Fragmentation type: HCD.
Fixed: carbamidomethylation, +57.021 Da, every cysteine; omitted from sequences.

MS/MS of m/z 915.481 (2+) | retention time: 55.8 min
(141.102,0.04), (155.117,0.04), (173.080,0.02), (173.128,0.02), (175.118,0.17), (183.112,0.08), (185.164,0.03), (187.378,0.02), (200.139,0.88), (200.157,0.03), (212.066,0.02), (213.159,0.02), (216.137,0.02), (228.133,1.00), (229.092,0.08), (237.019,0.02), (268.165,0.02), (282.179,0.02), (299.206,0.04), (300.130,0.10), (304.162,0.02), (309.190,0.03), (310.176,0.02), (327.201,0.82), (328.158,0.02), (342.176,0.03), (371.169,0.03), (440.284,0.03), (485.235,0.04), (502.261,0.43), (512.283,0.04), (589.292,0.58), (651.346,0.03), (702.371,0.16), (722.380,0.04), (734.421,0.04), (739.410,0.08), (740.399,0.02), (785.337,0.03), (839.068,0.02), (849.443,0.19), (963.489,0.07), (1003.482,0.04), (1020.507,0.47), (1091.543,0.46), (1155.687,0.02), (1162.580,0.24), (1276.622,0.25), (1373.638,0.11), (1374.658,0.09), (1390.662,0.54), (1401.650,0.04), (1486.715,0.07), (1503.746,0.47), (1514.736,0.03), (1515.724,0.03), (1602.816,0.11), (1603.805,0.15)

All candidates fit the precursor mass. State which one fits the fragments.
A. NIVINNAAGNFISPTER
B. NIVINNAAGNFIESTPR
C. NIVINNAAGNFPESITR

Chosen: A (NIVINNAAGNFISPTER). Series b and y, matched ions: 18 for A, 16 for B and 15 for C.

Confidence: confident, 99%
Annotated peaks:
175.118 y1
185.164 internal-IV-CO
200.139 a2
213.159 internal-IV
228.133 b2
229.092 internal-NN
299.206 a3
300.130 internal-NNA
304.162 y2
309.190 b3-H2O
310.176 b3-NH3
327.201 b3
342.176 internal-INN
440.284 b4
485.235 y4-NH3
502.261 y4
589.292 y5
651.346 b6-NH3
702.371 y6
722.380 b7-NH3
739.410 b7
849.443 y7
963.489 y8
1003.482 y9-NH3
1020.507 y9
1091.543 y10
1162.580 y11
1276.622 y12
1373.638 y13-NH3
1390.662 y13
1486.715 y14-NH3
1503.746 y14
1602.816 y15